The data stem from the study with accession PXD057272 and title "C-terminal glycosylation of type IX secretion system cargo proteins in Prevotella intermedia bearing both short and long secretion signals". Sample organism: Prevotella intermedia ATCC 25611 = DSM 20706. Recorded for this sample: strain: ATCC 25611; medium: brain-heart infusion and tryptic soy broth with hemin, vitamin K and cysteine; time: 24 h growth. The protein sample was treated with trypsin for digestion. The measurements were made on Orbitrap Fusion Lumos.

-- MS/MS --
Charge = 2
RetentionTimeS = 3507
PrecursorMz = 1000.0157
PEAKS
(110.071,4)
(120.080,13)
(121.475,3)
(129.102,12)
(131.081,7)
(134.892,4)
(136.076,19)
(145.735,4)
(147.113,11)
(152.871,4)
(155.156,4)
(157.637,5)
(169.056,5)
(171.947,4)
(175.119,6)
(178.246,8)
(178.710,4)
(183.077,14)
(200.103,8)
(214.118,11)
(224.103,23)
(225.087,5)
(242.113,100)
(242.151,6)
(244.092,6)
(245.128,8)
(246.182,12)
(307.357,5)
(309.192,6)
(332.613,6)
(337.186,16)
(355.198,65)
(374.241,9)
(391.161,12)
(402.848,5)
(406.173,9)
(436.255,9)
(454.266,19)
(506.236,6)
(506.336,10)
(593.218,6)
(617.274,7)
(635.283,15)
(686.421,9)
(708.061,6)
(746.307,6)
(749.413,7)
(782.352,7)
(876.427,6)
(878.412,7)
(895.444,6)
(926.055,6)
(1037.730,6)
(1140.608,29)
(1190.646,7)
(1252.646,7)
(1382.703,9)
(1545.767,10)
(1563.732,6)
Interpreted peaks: 120.080: imm. F, 129.102: y(1)-18, 136.076: imm. Y, 147.113: y(1), 214.118: a(2), 224.103: b(2)-18, 225.087: b(2)-17, 242.113: b(2), 242.151: internal-QL, 244.092: internal-NE, 245.128: internal-PF, 246.182: y(2), 337.186: b(3)-18, 355.198: b(3), 391.161: internal-FNE, 406.173: internal-YNQ, 436.255: b(4)-18, 454.266: b(4), 506.236: internal-PFFN, 506.336: y(4), 635.283: internal-PFFNE, 749.413: y(6), 782.352: internal-PFFNEF, 1140.608: y(9), 1382.703: y(11), 1545.767: y(12)
Interpretation: (ac)-AQLVYNQPFFNEFLVK (moderate, 80%); something else (very low, 20%)
Precursor neutral mass: 1998.017 Da